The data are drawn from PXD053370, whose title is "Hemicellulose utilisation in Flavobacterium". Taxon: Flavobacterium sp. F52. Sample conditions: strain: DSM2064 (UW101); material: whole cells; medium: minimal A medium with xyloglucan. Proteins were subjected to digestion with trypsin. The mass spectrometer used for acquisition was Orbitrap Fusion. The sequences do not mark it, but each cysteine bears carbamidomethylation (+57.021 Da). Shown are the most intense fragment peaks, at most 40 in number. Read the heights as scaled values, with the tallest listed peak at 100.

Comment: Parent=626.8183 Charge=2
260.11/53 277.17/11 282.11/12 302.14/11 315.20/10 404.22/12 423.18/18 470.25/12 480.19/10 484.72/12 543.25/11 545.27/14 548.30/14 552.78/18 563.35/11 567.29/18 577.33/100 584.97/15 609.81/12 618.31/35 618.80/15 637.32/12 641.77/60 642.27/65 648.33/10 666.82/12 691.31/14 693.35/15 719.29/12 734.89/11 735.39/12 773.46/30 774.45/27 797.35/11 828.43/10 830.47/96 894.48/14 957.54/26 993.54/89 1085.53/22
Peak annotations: [(260.11, "b(2)+"), (423.18, "b(3)+"), (480.19, "b(4)+"), (552.78, "y(10)-NH3++"), (577.33, "y(5)+"), (618.31, "prec-NH3++"), (773.46, "y(7)+"), (830.47, "y(8)+"), (993.54, "y(9)+")]
Best match: MQYGPVPSFVK
Chance of being right: 90%
Modifications: none; Share of listed intensity explained: 46%; Cleavages seen: 4 of 10; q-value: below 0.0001; Stretches of unproven order: M1-Q2, P5-V6, P7-K11